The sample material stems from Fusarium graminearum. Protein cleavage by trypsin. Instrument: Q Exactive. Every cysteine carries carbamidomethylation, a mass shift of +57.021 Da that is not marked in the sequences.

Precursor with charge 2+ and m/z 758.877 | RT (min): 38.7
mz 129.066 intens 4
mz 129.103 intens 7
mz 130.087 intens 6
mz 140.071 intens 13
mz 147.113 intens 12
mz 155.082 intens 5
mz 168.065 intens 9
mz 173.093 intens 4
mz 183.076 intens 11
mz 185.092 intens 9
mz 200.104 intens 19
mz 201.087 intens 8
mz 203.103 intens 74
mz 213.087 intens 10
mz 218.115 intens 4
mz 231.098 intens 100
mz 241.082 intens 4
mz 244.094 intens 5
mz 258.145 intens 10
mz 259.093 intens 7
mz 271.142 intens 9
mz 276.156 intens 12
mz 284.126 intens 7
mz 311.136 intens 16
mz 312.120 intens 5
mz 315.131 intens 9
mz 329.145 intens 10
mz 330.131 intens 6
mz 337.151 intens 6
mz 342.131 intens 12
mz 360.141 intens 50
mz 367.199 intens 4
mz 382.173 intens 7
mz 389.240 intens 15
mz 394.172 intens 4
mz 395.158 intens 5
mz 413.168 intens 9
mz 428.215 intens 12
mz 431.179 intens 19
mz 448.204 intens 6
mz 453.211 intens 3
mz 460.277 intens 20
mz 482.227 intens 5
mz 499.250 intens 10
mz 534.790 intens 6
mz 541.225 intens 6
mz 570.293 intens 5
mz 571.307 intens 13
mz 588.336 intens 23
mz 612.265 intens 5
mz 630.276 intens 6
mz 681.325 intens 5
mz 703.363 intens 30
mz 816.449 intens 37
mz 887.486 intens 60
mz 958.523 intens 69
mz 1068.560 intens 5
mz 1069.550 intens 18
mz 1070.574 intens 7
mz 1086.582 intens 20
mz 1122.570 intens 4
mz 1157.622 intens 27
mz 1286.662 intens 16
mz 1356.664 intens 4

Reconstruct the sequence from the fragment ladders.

A neutral mass of 1515.739 Da follows from the precursor at m/z 758.877 with charge 2+.

y series, read from the C-terminus, beginning at water plus a proton (19.018):
y1 147.113: +128.095 = K
y2 276.156: +129.043 = E
y3 389.240: +113.084 = L/I
y4 460.277: +71.037 = A
y5 588.336: +128.059 = Q
y6 703.363: +115.027 = D
y7 816.449: +113.086 = L/I
y8 887.486: +71.037 = A
y9 958.523: +71.037 = A
y10 1086.582: +128.059 = Q
y11 1157.622: +71.040 = A
y12 1286.662: +129.040 = E
Beyond the last y ion, up to the whole peptide (MH+): 230.08 = a gap that could be E + T

b ions read from the N-terminal end; the starting point is a proton (1.007):
b2 231.098: +230.091 = a gap that could be E + T, or M + V
b3 360.141: +129.043 = E
b4 431.179: +71.038 = A
b6 630.276: +199.097 = a gap that could be A + Q

What the steps support is <230.091>EAQAALDQALEK; they leave the rest open. Leu and Ile weigh the same, so both are written L.

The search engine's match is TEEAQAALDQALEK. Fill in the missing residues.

- TE: calculated 230.090, observed 230.091
The whole peptide comes to 1515.742 Da, against 1515.739 measured.

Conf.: firm
Assigned peaks: 231.10 b2, 203.10 a2, 958.52 y9, 887.49 y8, 360.14 b3, 816.45 y7, 703.36 y6, 1157.62 y11, 588.34 y5, 1086.58 y10, 460.28 y4, 431.18 b4, 200.10 internal-AQ, 1069.55 y10-NH3, 311.14 internal-EAQ-H2O, 1286.66 y12, 389.24 y3, 571.31 y5-NH3, 428.22 internal-ALDQ, 342.13 b3-H2O, 276.16 y2, 147.11 y1, 183.08 internal-EA-H2O, 213.09 b2-H2O, 329.15 internal-EAQ, 258.15 y2-H2O, 315.13 internal-DQA, 413.17 b4-H2O, 271.14 internal-AQA, 201.09 internal-EA, 129.10 y1-H2O, 259.09 internal-EE, 630.28 b6, 541.23 b5-H2O, 330.13 internal-EEA, 130.09 y1-NH3, 534.79 y10-H2O²⁺, 312.12 internal-EEA-H2O, 244.09 internal-DQ, 612.27 b6-H2O, 241.08 internal-EE-H2O, 173.09 internal-EA-CO